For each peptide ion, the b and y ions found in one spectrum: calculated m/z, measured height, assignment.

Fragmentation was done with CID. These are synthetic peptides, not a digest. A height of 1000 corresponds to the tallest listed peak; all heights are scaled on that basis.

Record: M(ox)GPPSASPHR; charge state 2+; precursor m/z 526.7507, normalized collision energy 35
(175.119, 21) [y1]
(205.064, 20) [b2]
(284.154, 8) [y5^2]
(302.117, 28) [b3]
(312.178, 18) [y2]
(327.670, 6) [y6^2]
(376.196, 29) [y7^2]
(409.231, 163) [y3]
(424.722, 1000) [y8^2]
(439.695, 13) [b9^2]
(453.233, 39) [y9^2]
(486.202, 61) [b5]
(496.263, 148) [y4]
(557.239, 58) [b6]
(567.300, 87) [y5]
(644.271, 73) [b7]
(654.332, 40) [y6]
(741.324, 14) [b8]
(751.385, 115) [y7]
(848.437, 99) [y8]
(878.383, 41) [b9]
(905.459, 18) [y9]

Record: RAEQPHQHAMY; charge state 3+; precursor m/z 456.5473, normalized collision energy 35
(182.081, 96) [y1]
(228.146, 2) [b2]
(243.127, 1) [b4^2]
(291.653, 1) [b5^2]
(313.122, 79) [y2]
(357.188, 15) [b3]
(360.183, 10) [b6^2]
(384.159, 11) [y3]
(393.671, 2) [y6^2]
(424.212, 22) [b7^2]
(442.198, 24) [y7^2]
(485.247, 27) [b4]
(492.742, 374) [b8^2]
(506.227, 12) [y8^2]
(521.218, 4) [y4]
(528.260, 1000) [b9^2]
(582.299, 2) [b5]
(593.780, 576) [b10^2]
(606.267, 2) [y10^2]
(649.276, 6) [y5]
(719.358, 9) [b6]
(786.335, 3) [y6]
(847.417, 14) [b7]
(883.388, 2) [y7]
(984.476, 1) [b8]

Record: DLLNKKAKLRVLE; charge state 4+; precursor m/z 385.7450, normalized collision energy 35
(148.060, 29) [y1]
(229.118, 36) [b2]
(238.150, 1) [b6^3]
(253.169, 1) [y6^3]
(261.145, 3) [y2]
(261.829, 1) [b7^3]
(292.674, 1) [b5^2]
(304.527, 2) [b8^3]
(315.203, 4) [y5^2]
(319.547, 4) [y8^3]
(342.202, 23) [b3]
(342.222, 23) [b9^3]
(362.245, 7) [y9^3]
(392.240, 1) [b7^2]
(414.769, 9) [y7^2]
(427.278, 19) [b11^3]
(437.954, 1000) [y11^3]
(456.245, 20) [b4]
(456.287, 20) [b8^2]
(464.973, 311) [b12^3]
(475.649, 27) [y12^3]
(478.816, 33) [y8^2]
(516.314, 2) [y4]
(542.864, 19) [y9^2]
(584.340, 3) [b5]
(590.880, 3) [b10^2]
(599.885, 18) [y10^2]
(629.398, 4) [y5]
(640.414, 3) [b11^2]
(656.427, 2) [y11^2]
(696.956, 1) [b12^2]
(712.435, 1) [b6]
(757.493, 1) [y6]
(783.472, 1) [b7]
(828.530, 1) [y7]
(956.625, 1) [y8]

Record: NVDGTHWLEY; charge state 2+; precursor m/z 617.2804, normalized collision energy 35
(182.081, 119) [y1]
(214.119, 143) [b2]
(311.124, 83) [y2]
(329.146, 69) [b3]
(374.177, 9) [y5^2]
(386.167, 19) [b4]
(424.208, 39) [y3]
(453.211, 48) [y7^2]
(462.222, 68) [b8^2]
(487.215, 15) [b5]
(510.725, 39) [y8^2]
(526.743, 878) [b9^2]
(560.259, 105) [y9^2]
(610.287, 20) [y4]
(624.274, 13) [b6]
(747.346, 30) [y5]
(810.353, 71) [b7]
(848.394, 39) [y6]
(905.415, 76) [y7]
(923.437, 369) [b8]
(1020.442, 1000) [y8]
(1052.480, 446) [b9]
(1119.510, 3) [y9]

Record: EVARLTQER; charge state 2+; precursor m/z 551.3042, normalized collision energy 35
(175.119, 264) [y1]
(229.118, 39) [b2]
(267.138, 4) [y4^2]
(285.174, 5) [b5^2]
(300.155, 7) [b3]
(304.162, 68) [y2]
(323.680, 9) [y5^2]
(401.730, 34) [y6^2]
(432.220, 64) [y3]
(437.249, 81) [y7^2]
(456.257, 119) [b4]
(464.248, 7) [b8^2]
(486.783, 957) [y8^2]
(533.268, 1000) [y4]
(569.341, 47) [b5]
(646.352, 371) [y5]
(670.388, 62) [b6]
(798.447, 141) [b7]
(802.453, 3) [y6]
(873.490, 33) [y7]
(927.489, 548) [b8]
(972.559, 38) [y8]

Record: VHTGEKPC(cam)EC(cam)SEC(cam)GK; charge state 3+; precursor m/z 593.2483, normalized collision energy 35
(237.135, 193) [b2]
(262.627, 2) [b5^2]
(338.182, 42) [b3]
(364.165, 40) [y3]
(375.201, 9) [b7^2]
(395.204, 2) [b4]
(435.160, 2) [y7^2]
(515.175, 150) [y8^2]
(524.246, 15) [b5]
(563.702, 24) [y9^2]
(652.341, 5) [b6]
(707.790, 10) [b12^2]
(720.781, 123) [y12^2]
(740.270, 24) [y6]
(749.394, 2) [b7]
(771.305, 1000) [y13^2]
(869.313, 9) [y7]
(1038.467, 5) [b9]
(1126.396, 22) [y9]

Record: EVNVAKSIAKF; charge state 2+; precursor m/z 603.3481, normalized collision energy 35
(229.118, 91) [b2]
(283.171, 7) [y5^2]
(294.181, 293) [y2]
(321.184, 6) [b6^2]
(343.161, 333) [b3]
(347.218, 4) [y6^2]
(365.218, 193) [y3]
(421.243, 28) [b8^2]
(432.271, 16) [y8^2]
(442.230, 242) [b4]
(478.302, 75) [y4]
(489.293, 840) [y9^2]
(513.267, 159) [b5]
(520.809, 441) [b10^2]
(538.827, 354) [y10^2]
(565.334, 322) [y5]
(641.362, 30) [b6]
(693.429, 340) [y6]
(728.394, 56) [b7]
(764.466, 1000) [y7]
(841.478, 145) [b8]
(863.535, 195) [y8]
(912.515, 607) [b9]
(977.578, 370) [y9]
(1040.610, 101) [b10]
(1076.646, 5) [y10]

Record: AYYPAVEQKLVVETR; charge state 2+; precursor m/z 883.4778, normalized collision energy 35
(276.167, 58) [y2]
(398.171, 16) [b3]
(405.209, 35) [y3]
(422.766, 2) [y7^2]
(486.795, 5) [y8^2]
(495.224, 8) [b4]
(504.278, 75) [y4]
(551.317, 4) [y9^2]
(566.261, 20) [b5]
(582.308, 1) [b10^2]
(600.851, 34) [y10^2]
(603.346, 95) [y5]
(636.370, 19) [y11^2]
(665.329, 39) [b6]
(681.377, 2) [b12^2]
(684.896, 1000) [y12^2]
(716.430, 112) [y6]
(745.898, 3) [b13^2]
(766.428, 254) [y13^2]
(794.372, 24) [b7]
(796.422, 5) [b14^2]
(844.525, 75) [y7]
(847.959, 35) [y14^2]
(922.430, 12) [b8]
(972.584, 116) [y8]
(1050.526, 12) [b9]
(1101.626, 215) [y9]
(1163.609, 43) [b10]
(1200.695, 74) [y10]
(1262.678, 46) [b11]
(1271.732, 48) [y11]
(1361.746, 31) [b12]
(1368.785, 219) [y12]
(1490.789, 33) [b13]
(1531.848, 15) [y13]
(1591.837, 5) [b14]